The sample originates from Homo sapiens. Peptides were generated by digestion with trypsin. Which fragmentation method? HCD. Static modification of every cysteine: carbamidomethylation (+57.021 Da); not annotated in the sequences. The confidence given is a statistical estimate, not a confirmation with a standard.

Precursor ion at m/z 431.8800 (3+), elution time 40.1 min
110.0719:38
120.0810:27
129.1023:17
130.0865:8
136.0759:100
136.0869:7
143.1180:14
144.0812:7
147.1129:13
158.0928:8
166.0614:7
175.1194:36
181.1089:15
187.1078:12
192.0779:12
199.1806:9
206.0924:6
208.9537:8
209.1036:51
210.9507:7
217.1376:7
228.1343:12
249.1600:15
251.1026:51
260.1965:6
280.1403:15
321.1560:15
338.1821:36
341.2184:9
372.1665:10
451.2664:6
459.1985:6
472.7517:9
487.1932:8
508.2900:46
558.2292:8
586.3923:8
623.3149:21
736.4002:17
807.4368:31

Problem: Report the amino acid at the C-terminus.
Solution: Residue: arginine (R).

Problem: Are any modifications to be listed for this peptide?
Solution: Yes; deamidation on N1.

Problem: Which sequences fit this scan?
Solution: N[Deamidated]YAHALDGLYR
Estimated probability: 0.99
Other possibilities: none found

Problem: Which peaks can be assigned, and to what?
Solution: imm H (110.0719); imm Y (136.0759); y1-NH3+ (158.0928); y1+ (175.1194); int. AH-CO (181.1089); int. AH (209.1036); a2+ (251.1026); int. AHA (280.1403); y2-NH3+ (321.1560); y2+ (338.1821); int. YAH (372.1665); y3+ (451.2664); a4+ (459.1985); y8++ (472.7517); b4+ (487.1932); y4+ (508.2900); b5+ (558.2292); y5+ (623.3149); y6+ (736.4002); y7+ (807.4368)